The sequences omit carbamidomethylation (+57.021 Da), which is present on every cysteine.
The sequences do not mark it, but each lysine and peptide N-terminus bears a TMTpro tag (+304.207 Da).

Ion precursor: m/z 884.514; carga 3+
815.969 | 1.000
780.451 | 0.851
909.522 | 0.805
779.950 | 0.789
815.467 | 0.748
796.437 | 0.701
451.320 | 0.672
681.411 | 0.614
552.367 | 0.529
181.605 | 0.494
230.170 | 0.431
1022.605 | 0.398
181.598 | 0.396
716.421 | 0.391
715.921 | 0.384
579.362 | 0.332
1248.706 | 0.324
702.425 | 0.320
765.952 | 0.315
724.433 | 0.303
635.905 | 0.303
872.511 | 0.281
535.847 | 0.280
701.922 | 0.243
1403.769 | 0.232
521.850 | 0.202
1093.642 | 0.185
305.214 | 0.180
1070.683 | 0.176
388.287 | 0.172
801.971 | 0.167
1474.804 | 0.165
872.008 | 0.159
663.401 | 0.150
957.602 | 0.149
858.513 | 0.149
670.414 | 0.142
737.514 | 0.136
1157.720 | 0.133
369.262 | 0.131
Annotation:
451.320,y1+
552.367,y2+
681.411,y3+
796.437,y4+
909.522,y5+
1022.605,y6+
1093.642,y7+
737.514,b1+
369.262,b1++
957.602,b3+
1070.683,b4+
535.847,b4++
1157.720,b5+
579.362,b5++
635.905,b6++
715.921,b7++
779.950,b8++
815.467,b9++
872.008,b10++
663.401,y3-H2O+
305.214,intact tag
716.421,b7++ iso1
780.451,b8++ iso1
815.969,b9++ iso1
872.511,b10++ iso1
Top hit: KYGISLCQAILDETK, secure
Matched intensity: 72%; Bonds covered: 13 of 14; Protein match: Annexin A1 (Anxa1, P10107); Position in protein: 318-332; Protein's organism: Mus musculus; Measured neutral mass: 2650.520 Da

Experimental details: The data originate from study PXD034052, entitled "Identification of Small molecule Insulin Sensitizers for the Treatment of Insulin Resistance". Sample source (organism): Mus musculus. Conditions of this sample: multiplex: pooled TMTpro-16plex channels of mixed experimental conditions. Protease: trypsin. Setup: Orbitrap Eclipse, HCD.